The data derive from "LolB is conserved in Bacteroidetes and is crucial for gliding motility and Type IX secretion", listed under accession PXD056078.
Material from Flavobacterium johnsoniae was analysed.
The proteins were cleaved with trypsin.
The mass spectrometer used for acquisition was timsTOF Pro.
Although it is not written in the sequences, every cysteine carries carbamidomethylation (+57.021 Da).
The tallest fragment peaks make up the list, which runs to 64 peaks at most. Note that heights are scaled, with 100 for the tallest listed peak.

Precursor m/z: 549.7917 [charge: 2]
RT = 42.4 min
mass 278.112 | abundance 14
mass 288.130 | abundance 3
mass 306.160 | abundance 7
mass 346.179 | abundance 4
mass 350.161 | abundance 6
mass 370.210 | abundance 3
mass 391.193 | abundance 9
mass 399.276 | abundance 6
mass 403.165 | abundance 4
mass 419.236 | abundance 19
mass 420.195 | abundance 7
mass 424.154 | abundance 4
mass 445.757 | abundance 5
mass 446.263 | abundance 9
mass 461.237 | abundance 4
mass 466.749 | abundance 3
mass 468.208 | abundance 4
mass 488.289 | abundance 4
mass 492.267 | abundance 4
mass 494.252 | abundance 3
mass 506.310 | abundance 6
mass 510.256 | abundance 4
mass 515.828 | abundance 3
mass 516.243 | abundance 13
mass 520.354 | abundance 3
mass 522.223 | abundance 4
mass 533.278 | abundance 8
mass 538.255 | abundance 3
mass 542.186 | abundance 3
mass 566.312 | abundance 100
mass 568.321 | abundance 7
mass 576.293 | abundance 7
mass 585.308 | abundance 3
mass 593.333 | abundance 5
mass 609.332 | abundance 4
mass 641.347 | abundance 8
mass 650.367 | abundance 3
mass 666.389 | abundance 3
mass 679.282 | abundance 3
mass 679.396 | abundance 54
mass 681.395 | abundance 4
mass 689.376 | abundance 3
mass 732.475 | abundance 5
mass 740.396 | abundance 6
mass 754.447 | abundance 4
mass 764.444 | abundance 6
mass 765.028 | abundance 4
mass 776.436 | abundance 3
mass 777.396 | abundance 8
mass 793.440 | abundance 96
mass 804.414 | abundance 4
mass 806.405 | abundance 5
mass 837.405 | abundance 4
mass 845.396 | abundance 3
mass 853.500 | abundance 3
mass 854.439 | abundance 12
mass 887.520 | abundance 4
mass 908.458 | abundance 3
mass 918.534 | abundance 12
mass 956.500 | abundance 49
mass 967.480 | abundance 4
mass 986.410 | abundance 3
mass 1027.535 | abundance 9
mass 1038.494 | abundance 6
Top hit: AAYNIFIMR
Confidence in the match: 0.99
Competing matches: nothing close
Modified residues: none; Formula: C51H79N13O12S; Bond coverage: 6 of 8; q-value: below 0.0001; Source protein: Transcription factor jumonji, jmjC domain protein (Fjoh_0802, A5FLT2); Protein positions: 246-254; Species: Flavobacterium johnsoniae; Neutral mass: 1097.569 Da; Order taken from the database: Y3-N4, M8-R9
Peak annotations: 278.11 -> YN internal, 288.13 -> b3-H2O, 306.16 -> y2, 403.17 -> b4-NH3, 419.24 -> y3, 420.20 -> b4, 488.29 -> NIFI internal, 516.24 -> b5-NH3, 533.28 -> b5, 566.31 -> y4, 679.40 -> y5, 793.44 -> b7, 956.50 -> y7, 1027.54 -> y8